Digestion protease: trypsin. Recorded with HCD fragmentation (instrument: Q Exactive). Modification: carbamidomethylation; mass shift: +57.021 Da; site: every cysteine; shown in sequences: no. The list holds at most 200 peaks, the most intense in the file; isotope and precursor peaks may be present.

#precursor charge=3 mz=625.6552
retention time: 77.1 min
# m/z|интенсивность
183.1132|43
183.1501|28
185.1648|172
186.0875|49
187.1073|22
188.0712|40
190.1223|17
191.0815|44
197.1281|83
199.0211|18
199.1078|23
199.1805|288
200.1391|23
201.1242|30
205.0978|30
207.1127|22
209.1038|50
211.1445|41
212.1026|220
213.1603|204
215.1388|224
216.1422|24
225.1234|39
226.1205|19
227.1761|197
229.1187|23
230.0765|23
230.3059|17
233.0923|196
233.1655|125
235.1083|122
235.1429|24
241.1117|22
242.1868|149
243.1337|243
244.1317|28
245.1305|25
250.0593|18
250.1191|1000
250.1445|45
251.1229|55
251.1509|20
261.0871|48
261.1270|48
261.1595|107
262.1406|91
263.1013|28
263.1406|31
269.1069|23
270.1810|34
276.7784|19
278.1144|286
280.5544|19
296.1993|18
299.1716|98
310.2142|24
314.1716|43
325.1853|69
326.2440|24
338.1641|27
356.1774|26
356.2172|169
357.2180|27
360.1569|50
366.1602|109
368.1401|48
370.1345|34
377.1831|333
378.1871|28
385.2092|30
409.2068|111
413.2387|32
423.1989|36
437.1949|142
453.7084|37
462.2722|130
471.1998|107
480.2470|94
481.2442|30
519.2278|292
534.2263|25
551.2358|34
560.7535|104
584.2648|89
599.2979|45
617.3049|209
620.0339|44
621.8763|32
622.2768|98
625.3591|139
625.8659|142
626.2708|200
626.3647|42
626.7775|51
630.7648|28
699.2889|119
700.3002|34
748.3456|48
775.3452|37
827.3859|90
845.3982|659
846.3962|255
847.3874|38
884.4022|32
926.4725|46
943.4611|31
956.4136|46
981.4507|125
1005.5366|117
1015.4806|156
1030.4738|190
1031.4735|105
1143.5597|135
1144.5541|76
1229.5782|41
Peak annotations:
ion	m/z
a2	250.12
y7	845.40
b3	377.18
b2	278.11
y7 13C	846.40
y5	617.30
y9	1030.47
int LLE	356.22
int PMHA	437.19
y10	1143.56
int PMHAFD	699.29
y3	409.21
y6-NH3++	366.16
int HAFD	471.20
y9 13C	1031.47
int LGQ	299.17
y4	480.25
y2	262.14
y7-H2O	827.39
int PMHAF	584.26
y10 13C	1144.55
a2 13C	251.12
b3-NH3	360.16
y6	748.35
b2-NH3	261.09
y5-H2O	599.30
y7++	423.20
int LELG	413.24
y2-H2O	244.13
b3 13C	378.19
int LLE 13C	357.22
int VLL	326.24
Candidate sequences:
  NYVLLELGQPMHAFDK (prob. 0.99)
Molecular formula: C86H131N21O24S | Share of listed intensity explained: 46% | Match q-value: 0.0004 | Cleavage: one end was not made by the enzyme